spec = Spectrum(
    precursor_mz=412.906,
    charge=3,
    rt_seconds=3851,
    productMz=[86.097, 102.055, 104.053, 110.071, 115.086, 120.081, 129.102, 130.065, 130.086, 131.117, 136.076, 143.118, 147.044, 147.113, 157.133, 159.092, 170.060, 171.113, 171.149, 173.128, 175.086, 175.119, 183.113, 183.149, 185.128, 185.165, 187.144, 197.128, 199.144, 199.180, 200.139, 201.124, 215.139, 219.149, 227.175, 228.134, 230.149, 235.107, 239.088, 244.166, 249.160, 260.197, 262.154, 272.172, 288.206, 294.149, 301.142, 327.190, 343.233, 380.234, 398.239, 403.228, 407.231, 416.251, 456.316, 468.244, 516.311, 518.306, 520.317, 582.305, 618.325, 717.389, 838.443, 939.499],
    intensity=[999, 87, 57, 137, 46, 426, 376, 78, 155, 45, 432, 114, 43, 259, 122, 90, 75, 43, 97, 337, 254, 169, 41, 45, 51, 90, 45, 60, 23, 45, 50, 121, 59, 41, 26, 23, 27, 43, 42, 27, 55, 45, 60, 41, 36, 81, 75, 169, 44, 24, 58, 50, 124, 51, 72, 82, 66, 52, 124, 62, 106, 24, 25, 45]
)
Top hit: KLSSW[Oxidation]VLLM[Oxidation]K
How sure: 75%
Precursor neutral mass: 1235.696 Da
Assigned peaks:
86.097: immonium L/I
129.102: y(1)-18
147.113: y(1)
130.086: y(1)-17
407.231: y(3)
520.317: y(4)
618.325: b(5)
159.092: immonium W
294.149: y(2)
456.316: y(4)-64
398.239: b(4)-18
104.053: immonium M
416.251: b(4)
343.233: y(3)-64
230.149: y(2)-64
717.389: b(6)

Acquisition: Proteolytic enzyme: trypsin.